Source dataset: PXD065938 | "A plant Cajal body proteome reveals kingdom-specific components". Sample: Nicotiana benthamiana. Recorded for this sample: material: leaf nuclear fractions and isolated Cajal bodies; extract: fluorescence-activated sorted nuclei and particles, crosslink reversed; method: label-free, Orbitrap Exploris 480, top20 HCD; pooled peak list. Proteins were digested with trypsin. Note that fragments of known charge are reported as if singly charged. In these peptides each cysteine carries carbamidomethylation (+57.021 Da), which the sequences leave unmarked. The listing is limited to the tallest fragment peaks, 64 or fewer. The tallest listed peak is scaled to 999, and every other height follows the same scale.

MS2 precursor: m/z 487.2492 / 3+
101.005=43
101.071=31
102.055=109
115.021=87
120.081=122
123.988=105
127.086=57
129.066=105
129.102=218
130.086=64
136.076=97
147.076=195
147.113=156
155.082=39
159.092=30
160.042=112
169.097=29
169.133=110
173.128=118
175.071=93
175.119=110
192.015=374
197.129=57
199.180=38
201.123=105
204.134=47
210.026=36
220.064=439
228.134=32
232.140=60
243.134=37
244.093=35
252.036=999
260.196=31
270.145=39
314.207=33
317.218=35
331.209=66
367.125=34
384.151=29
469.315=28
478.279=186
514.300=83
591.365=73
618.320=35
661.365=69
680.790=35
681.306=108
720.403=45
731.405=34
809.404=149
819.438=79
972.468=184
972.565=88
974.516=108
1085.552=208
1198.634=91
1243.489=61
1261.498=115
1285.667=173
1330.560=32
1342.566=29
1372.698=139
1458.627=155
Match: SSSLLYKEEFEK (confidence 99%)
Formula: C66H102N14O23
Monoisotopic mass: 1458.7242 Da
Precursor error: +1.1 ppm
Share of listed intensity explained: 32%
Bond coverage: 8 of 11
Observed mass: 1458.726 Da
Residues whose order the peaks leave open: E8-E11
Peak identities:
102.055 → imm(E)
120.081 → imm(F)
129.102 → y1-H2O+
130.086 → y1-NH3+
136.076 → imm(Y)
147.076 → a2+
147.113 → y1+
175.071 → b2+
244.093 → b3-H2O+
314.207 → SLL internal
681.306 → y5+
809.404 → y6+
972.468 → y7+
1085.552 → y8+
1198.634 → y9+
1285.667 → y10+
1372.698 → y11+